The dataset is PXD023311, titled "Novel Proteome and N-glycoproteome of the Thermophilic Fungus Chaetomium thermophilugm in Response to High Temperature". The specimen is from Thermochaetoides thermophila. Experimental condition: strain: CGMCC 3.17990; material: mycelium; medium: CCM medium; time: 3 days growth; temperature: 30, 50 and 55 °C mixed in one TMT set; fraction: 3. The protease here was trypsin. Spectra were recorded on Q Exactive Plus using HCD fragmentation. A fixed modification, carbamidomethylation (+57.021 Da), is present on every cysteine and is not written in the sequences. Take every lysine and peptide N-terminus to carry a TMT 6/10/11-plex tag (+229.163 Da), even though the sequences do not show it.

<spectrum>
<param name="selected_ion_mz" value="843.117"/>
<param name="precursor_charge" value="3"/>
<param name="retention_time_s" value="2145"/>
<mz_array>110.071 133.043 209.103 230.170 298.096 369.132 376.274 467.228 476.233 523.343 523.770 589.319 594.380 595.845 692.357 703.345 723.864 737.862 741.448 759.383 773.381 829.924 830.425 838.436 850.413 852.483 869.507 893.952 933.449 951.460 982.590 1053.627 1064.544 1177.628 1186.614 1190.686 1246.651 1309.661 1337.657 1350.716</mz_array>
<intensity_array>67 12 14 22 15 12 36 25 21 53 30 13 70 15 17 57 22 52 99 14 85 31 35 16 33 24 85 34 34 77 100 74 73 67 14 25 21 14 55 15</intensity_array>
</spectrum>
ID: EATGDFTLLCHALQFAFK, almost certain
Modified residues: only the fixed ones
Theoretical neutral mass: 2526.3347 Da
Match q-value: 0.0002
Protein match: Fructose-1,6-bisphosphatase (CTHT_0042460, G0SAJ0)
Species: Chaetomium thermophilum
Observed mass: 2526.329 Da
Assignments:
mz,ion
110.071,imm H
133.043,imm C(cam)
209.103,int HA
230.170,cleaved tag
298.096,int CH
369.132,int CHA
376.274,y1
523.343,y2
594.380,y3
595.845,y8^2
703.345,b5
737.862,b11^2
741.448,y4
773.381,b12^2
829.924,b13^2
830.425,b13^2 M+1
850.413,b6
852.483,y5-NH3
869.507,y5
893.952,b14^2
933.449,b7-H2O
951.460,b7
982.590,y6
1053.627,y7
1064.544,b8
1177.628,b9
1190.686,y8
1309.661,a10
1337.657,b10
1350.716,y9